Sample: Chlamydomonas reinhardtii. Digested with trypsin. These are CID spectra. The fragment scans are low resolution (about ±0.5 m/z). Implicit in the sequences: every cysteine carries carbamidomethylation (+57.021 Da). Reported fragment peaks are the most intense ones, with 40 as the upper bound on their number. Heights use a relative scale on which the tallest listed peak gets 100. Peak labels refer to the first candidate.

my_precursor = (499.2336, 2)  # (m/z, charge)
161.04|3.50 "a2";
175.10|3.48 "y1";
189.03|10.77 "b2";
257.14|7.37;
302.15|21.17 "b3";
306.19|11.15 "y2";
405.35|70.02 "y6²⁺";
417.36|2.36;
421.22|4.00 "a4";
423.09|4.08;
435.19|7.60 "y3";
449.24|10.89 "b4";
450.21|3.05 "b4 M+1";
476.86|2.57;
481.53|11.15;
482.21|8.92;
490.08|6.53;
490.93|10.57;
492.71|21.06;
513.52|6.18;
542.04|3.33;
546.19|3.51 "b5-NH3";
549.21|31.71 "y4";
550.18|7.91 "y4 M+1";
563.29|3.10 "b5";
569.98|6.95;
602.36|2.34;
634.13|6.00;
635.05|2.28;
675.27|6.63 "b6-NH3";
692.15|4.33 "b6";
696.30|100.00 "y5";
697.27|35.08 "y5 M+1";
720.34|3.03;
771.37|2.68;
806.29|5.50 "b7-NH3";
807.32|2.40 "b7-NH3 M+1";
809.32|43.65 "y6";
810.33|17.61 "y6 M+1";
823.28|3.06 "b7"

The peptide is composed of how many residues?
Its length is 8 residues.

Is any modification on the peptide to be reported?
None to report.

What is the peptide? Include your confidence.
{"GMIFNEMR": "99%"}

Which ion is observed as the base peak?
That's y5 at m/z 696.30, in other words the last 5 residues (FNEMR), charge 1+.

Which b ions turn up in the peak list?
b2, b3, b4, b5, b6 and b7.